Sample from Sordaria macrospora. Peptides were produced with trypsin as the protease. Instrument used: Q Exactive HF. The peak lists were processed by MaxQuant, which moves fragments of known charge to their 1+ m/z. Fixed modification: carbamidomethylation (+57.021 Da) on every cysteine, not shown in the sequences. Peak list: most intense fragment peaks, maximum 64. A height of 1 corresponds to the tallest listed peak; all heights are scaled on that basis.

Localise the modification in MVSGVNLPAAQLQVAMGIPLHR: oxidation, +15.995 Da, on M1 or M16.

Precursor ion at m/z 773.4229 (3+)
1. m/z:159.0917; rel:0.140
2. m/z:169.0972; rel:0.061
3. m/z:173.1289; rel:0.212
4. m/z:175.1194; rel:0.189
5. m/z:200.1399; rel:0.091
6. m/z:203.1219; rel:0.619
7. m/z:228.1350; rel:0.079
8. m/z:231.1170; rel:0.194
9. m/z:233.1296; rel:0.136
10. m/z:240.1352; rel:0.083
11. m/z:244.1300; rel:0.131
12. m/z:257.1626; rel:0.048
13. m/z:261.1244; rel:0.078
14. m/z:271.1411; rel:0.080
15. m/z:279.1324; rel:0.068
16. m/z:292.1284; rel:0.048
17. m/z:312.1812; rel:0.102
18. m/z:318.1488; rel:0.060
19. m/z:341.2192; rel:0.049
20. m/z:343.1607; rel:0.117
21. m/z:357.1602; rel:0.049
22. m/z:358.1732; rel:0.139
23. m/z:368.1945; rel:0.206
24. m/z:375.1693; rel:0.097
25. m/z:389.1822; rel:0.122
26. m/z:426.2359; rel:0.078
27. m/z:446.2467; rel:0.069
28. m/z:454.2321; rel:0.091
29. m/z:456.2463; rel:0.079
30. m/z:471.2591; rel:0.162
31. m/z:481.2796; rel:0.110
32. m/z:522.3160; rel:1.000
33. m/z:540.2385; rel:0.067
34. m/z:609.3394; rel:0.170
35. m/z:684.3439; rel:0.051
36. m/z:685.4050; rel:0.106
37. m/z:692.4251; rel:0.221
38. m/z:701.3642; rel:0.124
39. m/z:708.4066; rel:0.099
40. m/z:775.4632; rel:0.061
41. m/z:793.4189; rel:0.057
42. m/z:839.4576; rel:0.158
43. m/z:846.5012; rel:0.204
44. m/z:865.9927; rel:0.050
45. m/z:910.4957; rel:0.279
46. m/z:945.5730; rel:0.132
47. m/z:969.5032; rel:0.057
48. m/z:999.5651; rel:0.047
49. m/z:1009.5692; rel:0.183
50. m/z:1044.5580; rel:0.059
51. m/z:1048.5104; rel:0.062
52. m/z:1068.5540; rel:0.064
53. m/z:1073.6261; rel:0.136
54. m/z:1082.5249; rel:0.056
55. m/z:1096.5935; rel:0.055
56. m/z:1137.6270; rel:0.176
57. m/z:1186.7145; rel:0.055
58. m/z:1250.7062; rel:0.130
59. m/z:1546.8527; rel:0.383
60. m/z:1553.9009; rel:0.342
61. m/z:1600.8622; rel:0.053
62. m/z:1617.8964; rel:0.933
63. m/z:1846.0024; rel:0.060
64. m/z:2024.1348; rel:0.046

The evidence from b2 at 231.1170, y8 at 910.4957 and y15 at 1617.8964 fits M16 and not M1. The modification sits at M16, so the peptide is MVSGVNLPAAQLQVAM[+15.9949]GIPLHR.

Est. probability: 0.99
Matched peaks: 175.12 (y1), 312.18 (y2), 522.32 (y4), 692.43 (y6), 839.46 (y7), 910.50 (y8), 1009.57 (y9), 1137.63 (y10), 1250.71 (y11), 1617.90 (y15), 865.99 (y16^2), 231.12 (b2), 318.15 (b3), 375.17 (b4), 701.36 (b7), 1068.55 (b11), 775.46 (y7-CH4SO), 846.50 (y8-CH4SO), 1073.63 (y10-CH4SO), 1186.71 (y11-CH4SO), 1553.90 (y15-CH4SO), 1600.86 (y15-NH3), 2024.13 (y20-CH4SO), 357.16 (b4-H2O), 684.34 (b7-NH3), 203.12 (a2), 169.10 (PA internal), 200.14 (NL-CO internal), 228.14 (NL internal), 240.14 (PAA internal), 244.13 (VSG internal), 271.14 (GVN internal), 341.22 (LQV internal), 358.17 (SGVN internal), 368.19 (PAAQ internal), 481.28 (PAAQL internal), 609.34 (PAAQLQ internal)